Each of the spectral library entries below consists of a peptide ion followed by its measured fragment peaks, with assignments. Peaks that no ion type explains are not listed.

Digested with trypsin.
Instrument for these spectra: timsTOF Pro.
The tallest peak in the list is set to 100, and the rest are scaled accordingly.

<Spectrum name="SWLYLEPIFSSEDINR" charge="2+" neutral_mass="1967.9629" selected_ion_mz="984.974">
<MZ>274.118 387.195 517.268 532.245 550.253 635.350 663.346 733.351 774.376 792.384 820.375 967.438 1177.595 1306.615</MZ>
<intensity>16 35 12 31 49 35 32 11 23 100 36 25 18 11</intensity>
<label>"b2" "b3" "y4" "b4-H2O" "b4" "a5" "b5" "y6" "b6-H2O" "b6" "y7" "y8" "y10" "y11"</label>
</Spectrum>
Estimated probability: 0.99

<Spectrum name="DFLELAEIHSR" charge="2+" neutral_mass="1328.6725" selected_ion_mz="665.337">
<MZ>235.104 263.100 376.181 399.204 413.230 468.745 505.220 512.287 525.781 534.283 600.291 618.315 641.331 656.830 689.336 694.355 712.365 800.378 808.417 825.454 936.499 937.456 954.492 1067.573</MZ>
<intensity>12 18 30 20 4 4 22 18 5 8 4 5 71 5 16 11 100 6 9 72 5 5 53 27</intensity>
<label>"a2" "b2" "b3" "y3" "y7(2+)" "y8-H2O(2+)" "b4" "y4" "y9-NH3(2+)" "y9(2+)" "b5-H2O" "b5" "y5" "p-NH3(2+)" "b6" "y6-H2O" "y6" "b7-H2O" "y7-NH3" "y7" "y8-H2O" "y8-NH3" "y8" "y9"</label>
</Spectrum>
Estimated probability: 0.99